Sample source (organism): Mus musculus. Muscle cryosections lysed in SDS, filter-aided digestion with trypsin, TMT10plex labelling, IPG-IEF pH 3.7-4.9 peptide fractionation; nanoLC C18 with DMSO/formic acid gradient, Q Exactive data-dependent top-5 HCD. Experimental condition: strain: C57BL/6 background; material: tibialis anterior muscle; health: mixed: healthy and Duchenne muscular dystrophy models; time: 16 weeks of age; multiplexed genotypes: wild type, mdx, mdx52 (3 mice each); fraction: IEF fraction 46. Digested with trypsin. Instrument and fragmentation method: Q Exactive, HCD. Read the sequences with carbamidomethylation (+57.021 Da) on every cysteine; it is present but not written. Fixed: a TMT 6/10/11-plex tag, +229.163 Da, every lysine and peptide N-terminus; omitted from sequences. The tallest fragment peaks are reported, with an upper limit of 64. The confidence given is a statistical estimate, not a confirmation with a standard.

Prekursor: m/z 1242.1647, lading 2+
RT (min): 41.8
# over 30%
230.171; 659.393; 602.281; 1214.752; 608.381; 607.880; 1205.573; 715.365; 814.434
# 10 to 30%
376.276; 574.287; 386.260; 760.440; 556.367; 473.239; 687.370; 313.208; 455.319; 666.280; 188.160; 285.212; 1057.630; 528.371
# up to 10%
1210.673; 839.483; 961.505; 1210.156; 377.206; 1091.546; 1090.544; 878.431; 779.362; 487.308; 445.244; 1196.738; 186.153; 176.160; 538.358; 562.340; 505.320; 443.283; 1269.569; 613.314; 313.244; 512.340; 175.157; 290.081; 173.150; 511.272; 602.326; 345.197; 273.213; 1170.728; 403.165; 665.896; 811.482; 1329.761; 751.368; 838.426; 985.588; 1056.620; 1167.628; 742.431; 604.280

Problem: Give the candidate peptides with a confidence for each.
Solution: M(+15.99)CEIVFEDPKTPGEK [99%]

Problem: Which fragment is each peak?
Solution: 230.171: cleaved tag | 659.393: y4 | 602.281: b3-CH4SO | 1214.752: y7 | 608.381: y7^2 isotope | 607.880: y7^2 | 1205.573: b8-CH4SO | 715.365: b4-CH4SO | 814.434: b5-CH4SO | 376.276: y1 | 760.440: y5 | 556.367: PKT internal | 473.239: b2-CH4SO | 666.280: b3 | 839.483: PKTPGE internal | 961.505: b6-CH4SO | 1210.156: p-CH4SO^2 | 377.206: b1 | 1091.546: b7-CH4SO isotope | 1090.544: b7-CH4SO | 878.431: b5 | 779.362: b4 | 487.308: y2-H2O | 1196.738: y7-H2O | 538.358: PKT-H2O internal | 562.340: y3 | 505.320: y2 | 1269.569: b8 | 403.165: CEI internal | 751.368: a4 | 742.431: y5-H2O